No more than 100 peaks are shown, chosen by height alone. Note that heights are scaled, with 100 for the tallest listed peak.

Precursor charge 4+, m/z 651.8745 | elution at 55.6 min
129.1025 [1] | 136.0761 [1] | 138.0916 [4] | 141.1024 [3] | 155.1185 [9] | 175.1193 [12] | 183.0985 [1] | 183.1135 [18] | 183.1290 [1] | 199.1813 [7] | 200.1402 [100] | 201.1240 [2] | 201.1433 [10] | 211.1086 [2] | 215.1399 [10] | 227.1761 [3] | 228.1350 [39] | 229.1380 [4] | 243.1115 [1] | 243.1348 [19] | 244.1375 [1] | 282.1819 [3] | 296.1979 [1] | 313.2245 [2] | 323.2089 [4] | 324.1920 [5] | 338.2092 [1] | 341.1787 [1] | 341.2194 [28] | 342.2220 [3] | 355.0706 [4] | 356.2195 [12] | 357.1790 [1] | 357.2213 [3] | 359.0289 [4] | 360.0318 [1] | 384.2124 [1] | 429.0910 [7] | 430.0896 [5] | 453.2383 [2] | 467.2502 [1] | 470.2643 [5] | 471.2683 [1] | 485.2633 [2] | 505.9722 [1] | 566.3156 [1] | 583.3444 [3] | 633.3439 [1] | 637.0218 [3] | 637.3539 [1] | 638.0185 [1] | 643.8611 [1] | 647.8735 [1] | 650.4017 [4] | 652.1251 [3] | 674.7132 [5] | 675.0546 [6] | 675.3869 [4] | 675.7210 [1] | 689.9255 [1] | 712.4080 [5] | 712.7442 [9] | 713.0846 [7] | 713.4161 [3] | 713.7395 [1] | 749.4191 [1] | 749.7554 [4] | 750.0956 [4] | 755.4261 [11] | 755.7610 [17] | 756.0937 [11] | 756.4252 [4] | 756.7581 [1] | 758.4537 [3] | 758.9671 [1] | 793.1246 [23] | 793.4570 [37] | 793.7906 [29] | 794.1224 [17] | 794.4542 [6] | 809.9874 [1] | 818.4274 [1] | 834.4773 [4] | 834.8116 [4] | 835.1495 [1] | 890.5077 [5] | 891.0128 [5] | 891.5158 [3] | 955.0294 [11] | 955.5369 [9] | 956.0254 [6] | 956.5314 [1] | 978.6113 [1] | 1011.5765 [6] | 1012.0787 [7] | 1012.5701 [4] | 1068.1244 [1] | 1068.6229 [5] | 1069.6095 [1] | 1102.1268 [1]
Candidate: NLLELIEYTHMLRVTKTFVKR, probability 90%
Elemental formula: C119H198N32O31S | Calculated monoisotopic mass: 2603.4621 Da | Intensity explained: 81% | Taxon: Homo sapiens | Observed mass: 2603.469 Da
Assigned peaks: 136.0761 is immonium Y | 175.1193 is y1 | 183.1135 is internal VT-H2O | 199.1813 is internal LL-CO | 200.1402 is a2 | 201.1240 is internal VT | 201.1433 is a2 iso1 | 211.1086 is b2-NH3 | 215.1399 is internal LE-CO | 227.1761 is internal LL | 228.1350 is b2 | 229.1380 is b2 iso1 | 243.1348 is internal LE | 244.1375 is internal LE iso1 | 313.2245 is a3 | 323.2089 is b3-H2O | 324.1920 is b3-NH3 | 338.2092 is internal LLE-H2O | 341.2194 is b3 | 342.2220 is b3 iso1 | 356.2195 is internal LLE | 357.2213 is internal LLE iso1 | 453.2383 is b4-NH3 | 470.2643 is b4 | 471.2683 is b4 iso1 | 485.2633 is internal ELIE | 505.9722 is y12³⁺ | 566.3156 is b5-NH3 | 583.3444 is b5 | 637.0218 is y15³⁺ | 637.3539 is y15³⁺ iso1 | 674.7132 is y16³⁺ | 689.9255 is y11²⁺ | 712.4080 is y17³⁺ | 712.7442 is y17³⁺ iso1 | 713.0846 is y17³⁺ iso2 | 713.4161 is y17³⁺ iso3 | 755.4261 is y18³⁺ | 755.7610 is y18³⁺ iso1 | 756.0937 is y18³⁺ iso2 | 756.4252 is y18³⁺ iso3 | 758.4537 is y12²⁺ | 793.1246 is y19³⁺ | 793.4570 is y19³⁺ iso1 | 793.7906 is y19³⁺ iso2 | 794.1224 is y19³⁺ iso3 | 890.5077 is y14²⁺ | 891.0128 is y14²⁺ iso1 | 891.5158 is y14²⁺ iso2 | 955.0294 is y15²⁺ | 955.5369 is y15²⁺ iso1 | 978.6113 is y8 | 1011.5765 is y16²⁺ | 1012.0787 is y16²⁺ iso1 | 1068.1244 is y17²⁺

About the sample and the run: Species: Homo sapiens. Enzymatic digestion was performed using trypsin. These are HCD spectra.